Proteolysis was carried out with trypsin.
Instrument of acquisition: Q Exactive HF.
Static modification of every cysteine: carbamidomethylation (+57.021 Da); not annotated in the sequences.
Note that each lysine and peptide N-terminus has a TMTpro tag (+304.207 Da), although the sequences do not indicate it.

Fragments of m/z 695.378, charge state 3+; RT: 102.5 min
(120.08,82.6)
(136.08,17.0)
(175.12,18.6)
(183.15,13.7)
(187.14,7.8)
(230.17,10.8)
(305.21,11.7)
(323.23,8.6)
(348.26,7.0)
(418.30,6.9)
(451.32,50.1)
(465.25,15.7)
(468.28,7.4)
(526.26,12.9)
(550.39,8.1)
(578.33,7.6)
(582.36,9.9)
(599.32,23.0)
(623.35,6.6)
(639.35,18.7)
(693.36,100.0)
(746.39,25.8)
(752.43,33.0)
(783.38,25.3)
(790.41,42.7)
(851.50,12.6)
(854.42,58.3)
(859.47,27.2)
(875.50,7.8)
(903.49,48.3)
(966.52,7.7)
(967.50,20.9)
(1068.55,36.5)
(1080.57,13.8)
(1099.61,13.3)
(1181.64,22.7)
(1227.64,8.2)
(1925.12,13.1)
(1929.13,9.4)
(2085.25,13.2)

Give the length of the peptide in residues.
The peptide has 15 residues.

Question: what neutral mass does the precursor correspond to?
First m/z − 1.00728, then × 3: 2083.112 Da.

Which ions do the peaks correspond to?
y1 +R = 175.12, y5 = 623.35, y6 +C = 783.38, y7 +A = 854.42, y8 +I = 967.50, y9 +T = 1068.55, y10 +L = 1181.64, b1 +C = 465.25, b2 +L = 578.33, b3 +D = 693.36, b4 +P = 790.41, b5 +I = 903.49, y9-NH3++ = 526.26, y11-NH3++ = 639.35, b7-H2O = 1099.61, a5 = 875.50, imm(Y) = 136.08, intact tag = 305.21

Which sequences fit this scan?
CLDPILTIACTLAYR
Certainty: almost certain, 99%

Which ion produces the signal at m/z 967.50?
m/z 967.50: y8, the last 8 residues (IACTLAYR), charge 1+.